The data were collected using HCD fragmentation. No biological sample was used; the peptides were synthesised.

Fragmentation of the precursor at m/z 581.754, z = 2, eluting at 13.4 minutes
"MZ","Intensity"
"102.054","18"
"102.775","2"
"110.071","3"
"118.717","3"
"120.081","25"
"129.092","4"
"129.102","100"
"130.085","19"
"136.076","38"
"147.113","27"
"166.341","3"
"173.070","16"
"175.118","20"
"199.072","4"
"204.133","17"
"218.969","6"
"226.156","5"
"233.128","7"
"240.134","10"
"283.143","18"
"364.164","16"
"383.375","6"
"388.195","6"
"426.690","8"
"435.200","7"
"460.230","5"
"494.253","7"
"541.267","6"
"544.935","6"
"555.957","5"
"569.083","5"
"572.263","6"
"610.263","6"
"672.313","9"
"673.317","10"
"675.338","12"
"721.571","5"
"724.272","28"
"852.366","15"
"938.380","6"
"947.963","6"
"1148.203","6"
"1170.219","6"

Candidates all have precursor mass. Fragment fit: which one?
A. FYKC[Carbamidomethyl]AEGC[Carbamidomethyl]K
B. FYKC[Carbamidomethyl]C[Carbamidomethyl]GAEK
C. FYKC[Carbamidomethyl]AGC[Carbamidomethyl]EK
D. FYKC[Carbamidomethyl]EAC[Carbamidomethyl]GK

FYKC[Carbamidomethyl]EAC[Carbamidomethyl]GK, option D. How many b and y ions match? 5 for A, 4 for B, 5 for C and 7 for D.

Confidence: near certain
Labelled peaks: 147.113 is y1+; 204.133 is y2+; 364.164 is y3+; 435.200 is y4+; 724.272 is y6+; 852.366 is y7+; 426.690 is y7++; 129.102 is y1-H2O+; 130.085 is y1-NH3+; 283.143 is a2+; 102.054 is immonium E; 120.081 is immonium F; 136.076 is immonium Y